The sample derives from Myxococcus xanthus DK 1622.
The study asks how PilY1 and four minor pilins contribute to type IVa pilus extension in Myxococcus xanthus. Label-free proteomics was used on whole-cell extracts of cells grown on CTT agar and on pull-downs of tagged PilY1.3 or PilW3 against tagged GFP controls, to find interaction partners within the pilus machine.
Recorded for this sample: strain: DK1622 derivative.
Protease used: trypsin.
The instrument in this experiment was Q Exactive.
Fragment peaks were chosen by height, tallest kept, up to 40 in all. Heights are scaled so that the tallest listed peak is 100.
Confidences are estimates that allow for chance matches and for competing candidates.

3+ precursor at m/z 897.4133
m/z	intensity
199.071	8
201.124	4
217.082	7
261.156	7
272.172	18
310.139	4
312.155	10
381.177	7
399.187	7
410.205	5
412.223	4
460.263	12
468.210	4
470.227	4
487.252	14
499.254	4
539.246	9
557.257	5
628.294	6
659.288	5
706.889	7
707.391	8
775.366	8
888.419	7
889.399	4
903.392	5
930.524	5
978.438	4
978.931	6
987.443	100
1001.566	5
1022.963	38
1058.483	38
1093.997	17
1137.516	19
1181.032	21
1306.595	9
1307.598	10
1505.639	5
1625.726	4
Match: ESLSSAAAPASATSAAPSEGGDEADERR, 0.90
Chemical formula: C106H172N34O48; Intensity explained: 69%; Bond coverage: 11 of 27; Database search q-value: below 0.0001; From protein: MaoC domain protein (MXAN_4672, Q1D3D5); Residues: 165-192; Neutral mass: 2689.218 Da; Order not shown by the fragments: E1-S2, P9-A10, S11-A16, P17-D22, E23-D25, E26-R28
Labelled peaks:
199.071	8	b2-18
201.124	4	int SL
217.082	7	b2
261.156	7	?
272.172	18	?
310.139	4	?
312.155	10	b3-18
381.177	7	?
399.187	7	b4-18
410.205	5	?
412.223	4	?
460.263	12	y3
468.210	4	?
470.227	4	?
487.252	14	?
499.254	4	?
539.246	9	?
557.257	5	b6-18
628.294	6	b7-18
659.288	5	y12^2
706.889	7	?
707.391	8	?
775.366	8	y6
888.419	7	?
889.399	4	?
903.392	5	y18^2
930.524	5	?
978.438	4	y20-18^2
978.931	6	y20-17^2
987.443	100	y20^2
1001.566	5	?
1022.963	38	y21^2
1058.483	38	y22^2
1093.997	17	y23^2
1137.516	19	y24^2
1181.032	21	y25^2
1306.595	9	?
1307.598	10	?
1505.639	5	?
1625.726	4	?